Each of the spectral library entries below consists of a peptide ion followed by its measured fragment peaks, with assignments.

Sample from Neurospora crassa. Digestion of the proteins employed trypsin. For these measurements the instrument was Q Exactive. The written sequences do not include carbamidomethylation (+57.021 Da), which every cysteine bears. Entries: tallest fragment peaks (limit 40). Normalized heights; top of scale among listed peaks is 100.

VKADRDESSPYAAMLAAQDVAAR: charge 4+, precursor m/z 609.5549
104.054;54 (immonium M)
120.081;17
124.040;16
129.103;66
136.076;34 (immonium Y)
147.113;26
159.092;21
175.119;50 (y(1))
185.165;22
205.065;31
213.161;41
215.140;43
216.137;18
228.135;19
233.129;27 (PY-CO internal)
234.146;82
246.157;19 (y(2))
249.160;45
261.123;18 (PY internal)
277.155;81
317.194;26 (y(3))
332.160;19 (PYA internal)
333.214;63
376.225;17
416.264;75 (y(4))
531.290;63 (y(5))
543.267;17 (b(10)²⁺)
624.797;32 (b(11)²⁺)
642.321;21 (y(6)-NH3)
659.349;62 (y(6))
660.317;67 (b(12)²⁺)
693.407;17
695.835;100 (b(13)²⁺)
730.385;80 (y(7))
745.402;26
761.358;23 (b(14)²⁺)
801.423;79 (y(8))
903.474;38
914.506;22 (y(9))
1016.563;17
P(correct): 98%

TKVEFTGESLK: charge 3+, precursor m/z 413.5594
102.056;16 (immonium E)
110.072;20
112.088;6
115.087;6
120.081;100 (immonium F)
129.103;83 (y(1)-H2O)
130.087;29 (y(1)-NH3)
136.076;17
147.113;35 (y(1))
157.134;7
159.077;12 (TG internal)
173.129;11 (SL-CO internal)
175.120;16
183.114;6 (SL-H2O internal)
183.149;8
185.129;6
187.072;17 (GE internal)
199.072;6
201.124;12 (SL internal)
212.140;6 (b(2)-H2O)
229.118;14 (VE internal)
230.151;11 (b(2))
256.094;12 (GES-H2O internal)
260.197;15 (y(2))
274.104;15 (GES internal)
311.209;6 (b(3)-H2O)
329.219;8 (b(3))
341.183;7
347.229;24 (y(3))
385.210;6
440.249;7 (b(4)-H2O)
458.263;15 (b(4))
482.309;6
483.312;7
484.313;9
515.282;6 (y(5)-H2O)
525.376;6
533.294;51 (y(5))
634.343;19 (y(6))
701.406;6
P(correct): 99%

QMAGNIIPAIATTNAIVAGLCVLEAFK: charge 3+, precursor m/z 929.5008
120.081;49 (immonium F)
129.103;32 (y(1)-H2O)
130.087;26 (y(1)-NH3)
147.113;43 (y(1))
167.082;19
169.098;38 (PA internal)
173.129;44
184.075;19
185.165;26 (IV-CO internal)
201.124;45
213.160;21 (IV internal)
232.112;25 (a(2))
243.109;22 (AGN internal)
260.107;34 (b(2))
282.182;37 (IPA internal)
294.181;29 (y(2))
331.144;28 (b(3))
353.220;34 (PAIA internal)
365.219;33 (y(3))
459.219;22
469.184;39
478.267;46
485.182;34 (b(5)-NH3)
494.263;43 (y(4))
505.280;21
570.271;20
598.267;100 (b(6)-NH3)
607.349;27 (y(5))
615.294;28 (b(6))
624.335;22
710.367;22 (b(7)-H2O)
711.352;51 (b(7)-NH3)
725.383;30
728.375;45 (b(7))
740.395;65
853.479;24
866.448;28 (y(7))
1036.557;61 (y(9))
1107.591;42 (y(10))
1206.657;31 (y(11))
P(correct): 99%

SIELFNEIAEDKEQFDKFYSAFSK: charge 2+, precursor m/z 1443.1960
102.056;5 (immonium E)
120.081;31 (immonium F)
129.102;25 (y(1)-H2O)
173.129;78 (a(2))
201.124;76 (b(2))
215.140;5 (IE-CO internal)
216.136;6 (y(2)-H2O)
234.146;18 (y(2))
243.135;14 (IE internal)
244.093;6 (NE internal)
262.119;19 (FN internal)
312.157;14 (b(3)-H2O)
330.167;100 (b(3))
357.177;5 (NEI internal)
375.202;6 (LFN internal)
381.213;20 (y(3))
391.162;19 (FNE internal)
441.213;8
443.251;30 (b(4))
452.250;19 (y(4))
459.220;7
487.223;5
504.246;14 (ELFN internal)
539.283;30 (y(5))
572.307;13 (b(5)-H2O)
590.313;5 (b(5))
616.275;5
633.285;6
702.347;29 (y(6))
815.385;17 (b(7)-H2O)
833.397;15 (b(7))
849.402;6
850.411;7
977.519;24 (y(8))
978.496;6
1351.632;5
1497.709;5
1625.769;5
1740.807;5
2035.014;5
P(correct): 99%